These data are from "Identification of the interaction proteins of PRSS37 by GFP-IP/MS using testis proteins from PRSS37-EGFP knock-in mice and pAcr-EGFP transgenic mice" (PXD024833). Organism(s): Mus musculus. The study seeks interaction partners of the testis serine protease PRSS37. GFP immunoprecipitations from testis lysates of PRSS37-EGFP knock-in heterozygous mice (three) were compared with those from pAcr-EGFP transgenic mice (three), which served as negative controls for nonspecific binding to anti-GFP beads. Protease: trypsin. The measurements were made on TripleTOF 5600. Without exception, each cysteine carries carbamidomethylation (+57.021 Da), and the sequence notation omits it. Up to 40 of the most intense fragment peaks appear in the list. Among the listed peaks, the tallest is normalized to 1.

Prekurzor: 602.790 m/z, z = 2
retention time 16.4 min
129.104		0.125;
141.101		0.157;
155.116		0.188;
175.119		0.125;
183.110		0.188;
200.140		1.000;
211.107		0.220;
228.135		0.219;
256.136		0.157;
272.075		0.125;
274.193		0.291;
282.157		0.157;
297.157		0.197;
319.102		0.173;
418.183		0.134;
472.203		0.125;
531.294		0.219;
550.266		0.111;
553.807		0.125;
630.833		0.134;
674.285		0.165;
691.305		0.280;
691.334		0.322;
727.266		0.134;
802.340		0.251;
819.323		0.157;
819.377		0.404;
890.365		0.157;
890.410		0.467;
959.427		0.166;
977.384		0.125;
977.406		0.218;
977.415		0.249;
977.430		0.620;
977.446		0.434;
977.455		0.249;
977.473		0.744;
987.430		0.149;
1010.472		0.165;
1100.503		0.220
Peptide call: NLSAQCQEVR - 99%
Modified residues: only the fixed ones
Molecular formula: C47H81N17O18S
Matched intensity: 39%
Backbone bonds with an ion: 6 of 9
Protein: Rho guanine nucleotide exchange factor 7 (Arhgef7, Q9ES28)
Residues: 422-431
Organism: Mus musculus
Observed mass: 1203.565 Da
Order not shown by the fragments: N1-L2, Q5-C6, E8-V9
Assigned peaks:
mz,ion
175.119,y1
200.140,a2
211.107,b2-NH3
228.135,b2
297.157,b3-H2O
531.294,y4
674.285,b6
802.340,b7
819.377,y6
890.410,y7
959.427,y8-H2O
977.446,y8